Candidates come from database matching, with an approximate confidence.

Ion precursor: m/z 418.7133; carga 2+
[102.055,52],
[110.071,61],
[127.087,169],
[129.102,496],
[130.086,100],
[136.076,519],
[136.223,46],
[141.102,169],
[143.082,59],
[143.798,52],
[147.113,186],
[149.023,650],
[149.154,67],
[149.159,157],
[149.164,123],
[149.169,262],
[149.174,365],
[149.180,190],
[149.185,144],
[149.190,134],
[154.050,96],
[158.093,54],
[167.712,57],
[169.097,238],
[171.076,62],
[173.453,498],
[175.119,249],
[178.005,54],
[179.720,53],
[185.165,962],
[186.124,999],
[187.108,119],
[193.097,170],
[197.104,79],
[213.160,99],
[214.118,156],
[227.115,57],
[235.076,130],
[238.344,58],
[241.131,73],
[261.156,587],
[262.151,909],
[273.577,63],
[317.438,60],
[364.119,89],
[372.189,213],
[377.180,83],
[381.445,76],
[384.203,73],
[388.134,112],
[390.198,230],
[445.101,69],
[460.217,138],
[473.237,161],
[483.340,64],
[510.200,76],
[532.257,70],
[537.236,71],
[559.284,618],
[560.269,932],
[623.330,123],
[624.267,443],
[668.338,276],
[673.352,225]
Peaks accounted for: {"imm(E)": 102.055, "y1-H2O": 129.102, "y1-NH3": 130.086, "y1": 147.113, "a2": 185.165, "y2-H2O": 186.124, "y2-NH3": 187.108, "b2": 213.160, "y3": 261.156, "int SM[+15.9949]E": 364.119, "y4-H2O": 372.189, "y4": 390.198, "y5-CH4SO": 473.237, "y5": 537.236, "y6-CH4SO": 560.269, "y6": 624.267, "y7-CH4SO": 673.352}
Rank 1: VISM[+15.9949]EGGK
Probability correct: 99%
PTMs: oxidation on M4
Calculated monoisotopic mass: 835.4110 Da
Precursor error: +1.3 ppm
Intensity explained: 43%
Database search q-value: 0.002
Neutral mass: 835.412 Da
Order not shown by the fragments: V1-I2

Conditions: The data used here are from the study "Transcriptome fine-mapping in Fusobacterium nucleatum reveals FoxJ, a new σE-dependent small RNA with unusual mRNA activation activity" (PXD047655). The sample analysed here came from Fusobacterium nucleatum subsp. nucleatum ATCC 23726. Experimental condition: strain: ATCC 23726; material: cells; genome: NZ_CP028109.1. For digestion, trypsin was used. Instrument and fragmentation method: Orbitrap Fusion, HCD.